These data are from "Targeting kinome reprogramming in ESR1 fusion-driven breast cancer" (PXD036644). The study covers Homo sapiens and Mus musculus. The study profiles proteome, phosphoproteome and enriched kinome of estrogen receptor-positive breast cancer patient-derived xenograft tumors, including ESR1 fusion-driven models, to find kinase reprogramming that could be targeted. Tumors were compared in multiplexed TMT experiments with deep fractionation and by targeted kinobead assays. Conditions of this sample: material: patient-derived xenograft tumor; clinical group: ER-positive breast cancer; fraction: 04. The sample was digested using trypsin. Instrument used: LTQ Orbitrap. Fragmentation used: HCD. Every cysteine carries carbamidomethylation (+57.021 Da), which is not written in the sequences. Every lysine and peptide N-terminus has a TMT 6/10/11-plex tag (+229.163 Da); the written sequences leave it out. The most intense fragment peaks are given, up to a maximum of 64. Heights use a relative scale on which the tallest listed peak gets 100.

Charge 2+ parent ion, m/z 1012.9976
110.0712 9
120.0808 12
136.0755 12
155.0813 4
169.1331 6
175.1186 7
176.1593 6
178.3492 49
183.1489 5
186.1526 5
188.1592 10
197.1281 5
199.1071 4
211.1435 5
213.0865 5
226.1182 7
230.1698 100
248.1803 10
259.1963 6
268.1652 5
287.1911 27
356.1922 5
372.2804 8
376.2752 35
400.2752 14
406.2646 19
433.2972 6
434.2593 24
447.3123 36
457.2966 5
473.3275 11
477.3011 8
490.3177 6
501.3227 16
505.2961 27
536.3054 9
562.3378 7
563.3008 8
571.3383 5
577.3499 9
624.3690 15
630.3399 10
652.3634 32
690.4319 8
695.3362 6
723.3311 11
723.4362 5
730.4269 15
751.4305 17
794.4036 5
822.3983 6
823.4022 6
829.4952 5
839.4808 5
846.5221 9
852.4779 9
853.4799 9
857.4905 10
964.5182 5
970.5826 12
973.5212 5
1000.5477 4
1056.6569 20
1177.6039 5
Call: GFECVFCNFVCK
Assignment confidence: 0.90
Modified residues: only the fixed ones; Backbone bonds with an ion: 7 of 11; Precursor neutral mass: 2023.981 Da; Residues the ladder does not order: F6-V10
Annotation:
m/z 120.0808: F immonium
m/z 230.1698: intact tag
m/z 259.1963: a1
m/z 287.1911: b1
m/z 376.2752: y1
m/z 406.2646: a2
m/z 434.2593: b2
m/z 536.3054: y2
m/z 563.3008: b3
m/z 695.3362: a4
m/z 723.3311: b4
m/z 794.4036: a5
m/z 822.3983: b5
m/z 823.4022: b5 isotope